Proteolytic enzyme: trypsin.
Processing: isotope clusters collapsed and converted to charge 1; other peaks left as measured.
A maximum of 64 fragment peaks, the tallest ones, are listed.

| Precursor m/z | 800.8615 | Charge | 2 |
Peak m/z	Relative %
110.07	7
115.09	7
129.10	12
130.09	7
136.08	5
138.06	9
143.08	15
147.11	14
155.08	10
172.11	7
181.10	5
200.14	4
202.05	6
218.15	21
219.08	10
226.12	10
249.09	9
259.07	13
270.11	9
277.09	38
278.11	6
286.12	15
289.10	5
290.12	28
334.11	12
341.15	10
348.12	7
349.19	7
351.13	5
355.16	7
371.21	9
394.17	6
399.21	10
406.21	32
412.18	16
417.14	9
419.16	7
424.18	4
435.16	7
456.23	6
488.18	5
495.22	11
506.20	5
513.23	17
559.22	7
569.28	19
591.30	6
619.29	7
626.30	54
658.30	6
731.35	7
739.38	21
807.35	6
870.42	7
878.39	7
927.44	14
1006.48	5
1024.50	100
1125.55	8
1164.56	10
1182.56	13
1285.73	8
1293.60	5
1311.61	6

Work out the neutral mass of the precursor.
Evaluating 2 × (m/z − 1.00728) gives 1599.708 Da.

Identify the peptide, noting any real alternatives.
AAM[Oxidation]EGTPGMIGYGMAK
Confidence: near certain, 99%

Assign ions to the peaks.
ion	m/z
y1	147.11
y2	218.15
y3	349.19
y4	406.21
y5	569.28
y6	626.30
y7	739.38
y8	870.42
y9	927.44
y10	1024.50
y11	1125.55
y12	1182.56
y13	1311.61
b2	143.08
b3	290.12
b4	419.16
y1-H2O	129.10
y1-NH3	130.09
y2-H2O	200.14
y12-H2O	1164.56
y13-H2O	1293.60
b3-CH4SO	226.12
b4-CH4SO	355.16
b5-CH4SO	412.18
b6-CH4SO	513.23
b6-H2O	559.22
a2	115.09
internal PG	155.08
internal AM[Oxidation]	219.08
internal M[Oxidation]E-CO	249.09
internal M[Oxidation]E-H2O	259.07
internal M[Oxidation]E	277.09
internal GYG	278.11
internal PGM	286.12
internal M[Oxidation]EG	334.11
internal AM[Oxidation]E	348.12
internal PGMI	399.21
internal M[Oxidation]EGT	435.16
internal PGMIG	456.23
internal PGMIGY	619.29
immonium Y	136.08

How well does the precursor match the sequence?
The calculated m/z equals 800.8620; accordingly, the error equals -0.7 ppm.

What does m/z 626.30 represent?
The signal at m/z 626.30 corresponds to y6, namely the last 6 residues (GYGMAK), charge 1+.